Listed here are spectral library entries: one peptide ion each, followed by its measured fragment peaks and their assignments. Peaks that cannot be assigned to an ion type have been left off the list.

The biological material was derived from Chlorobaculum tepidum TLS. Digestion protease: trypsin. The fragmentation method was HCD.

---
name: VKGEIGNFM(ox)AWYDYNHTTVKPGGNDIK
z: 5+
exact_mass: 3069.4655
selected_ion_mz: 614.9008
productMz: [187.071, 191.085, 219.079, 228.171, 230.129, 258.124, 260.197, 295.112, 350.685, 405.161, 414.234, 441.173, 527.320, 554.257, 565.317, 584.343, 603.311, 624.837, 633.846, 681.365, 682.354, 690.866, 698.383, 700.362, 772.393, 810.440, 828.447, 829.908, 845.449, 902.434, 902.937, 911.439, 1028.572, 1063.526, 1129.623]
i: [105, 118, 66, 81, 309, 205, 631, 66, 198, 59, 71, 406, 90, 79, 83, 110, 153, 67, 96, 65, 166, 93, 321, 999, 126, 61, 148, 320, 265, 141, 178, 443, 128, 74, 196]
assignment: ["internal GE", "internal M(ox)A-CO", "internal M(ox)A", "b2", "internal AW-CO", "internal AW", "y2", "internal FM(ox)", "y7++", "internal M(ox)AW", "b4", "internal PGGND", "b5", "internal PGGNDI", "y11++", "b6", "y6", "y12-H2O++", "y12++", "b7-NH3", "y7-H2O", "y13++", "b7", "y7", "y14++", "y8-H2O", "y8", "y15++", "b8", "y16-H2O++", "y16-NH3++", "y16++", "y10", "b10", "y11"]
Confidence in the match: 0.99

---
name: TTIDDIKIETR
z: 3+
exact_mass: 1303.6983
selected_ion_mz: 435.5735
productMz: [185.092, 187.144, 197.128, 201.123, 203.103, 215.139, 229.118, 231.061, 242.186, 243.134, 259.140, 276.167, 298.176, 315.185, 323.698, 330.166, 344.145, 371.239, 380.240, 387.199, 405.210, 429.236, 437.753, 445.193, 486.261, 486.757, 495.267, 501.267, 518.294, 542.803, 551.809, 602.333, 629.363, 646.388, 742.444, 759.472, 857.475, 874.499, 971.513, 972.505, 989.525]
i: [91, 517, 58, 176, 208, 112, 99, 63, 64, 26, 62, 583, 27, 75, 215, 27, 367, 41, 190, 31, 352, 50, 121, 61, 29, 22, 352, 25, 999, 23, 181, 58, 40, 837, 24, 258, 24, 219, 42, 43, 491]
assignment: ["b2-H2O", "internal TI-CO", "internal TI-H2O", "internal ID-CO", "b2", "internal TI", "internal ID", "internal DD", "internal IK", "internal IE", "y2-NH3", "y2", "b3-H2O", "y5-NH3++", "y5++", "internal TID", "internal IDD", "y6-H2O++", "y6++", "y3-H2O", "y3", "y7-NH3++", "y7++", "internal TIDD", "y8-H2O++", "y8-NH3++", "y8++", "y4-NH3", "y4", "y9-H2O++", "y9++", "y10++", "y5-NH3", "y5", "y6-NH3", "y6", "y7-NH3", "y7", "y8-H2O", "y8-NH3", "y8"]
Confidence in the match: 0.99